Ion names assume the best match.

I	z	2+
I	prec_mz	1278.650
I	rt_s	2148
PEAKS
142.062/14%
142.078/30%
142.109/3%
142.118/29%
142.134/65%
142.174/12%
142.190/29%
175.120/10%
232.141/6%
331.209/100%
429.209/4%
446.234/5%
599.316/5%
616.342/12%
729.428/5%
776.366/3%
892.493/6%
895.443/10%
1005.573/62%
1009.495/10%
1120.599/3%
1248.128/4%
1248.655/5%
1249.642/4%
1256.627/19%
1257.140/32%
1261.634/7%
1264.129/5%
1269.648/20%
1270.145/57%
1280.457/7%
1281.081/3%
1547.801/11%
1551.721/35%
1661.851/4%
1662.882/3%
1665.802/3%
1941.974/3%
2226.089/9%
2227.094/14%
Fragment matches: y1 +R 175.120, y2 +G 232.141, y3 +V 331.209, y4 +D 446.234, y6 +GL 616.342, y7 +I 729.428, y8 +Y 892.493, y9 +L 1005.573, y10 +D 1120.599, y11 +Q 1248.655, y14 +PTT 1547.801, y15 +N 1661.851, b8 895.443, b9 +N 1009.495, b14 1551.721, b14^2 776.366, b20 2226.089, y4-17 429.209, y6-17 599.316, prec-18^2 1269.648, prec-17^2 1270.145, b20 iso1 2227.094
Top hit: ASFQTGFRNPTTQDLYIGLDVGR 0.99
PTMs: none
Monoisotopic mass: 2555.2769 Da
Cleavages seen: 12 of 22
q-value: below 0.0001
Protein's organism: Cellulophaga lytica
Precursor neutral mass: 2555.285 Da
Residues whose order the peaks leave open: A1-R8, P10-T12, G18-L19

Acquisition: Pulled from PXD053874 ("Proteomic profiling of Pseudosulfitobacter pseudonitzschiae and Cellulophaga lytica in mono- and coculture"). Species listed for the study: Cellulophaga lytica and Pseudosulfitobacter pseudonitzschiae. Sample details: material: cells from agar colonies; medium: RMAR agar (1.2% agar). Protein digestion was performed with trypsin. The mass spectrometer used was Orbitrap Exploris 480, with HCD as the fragmentation method.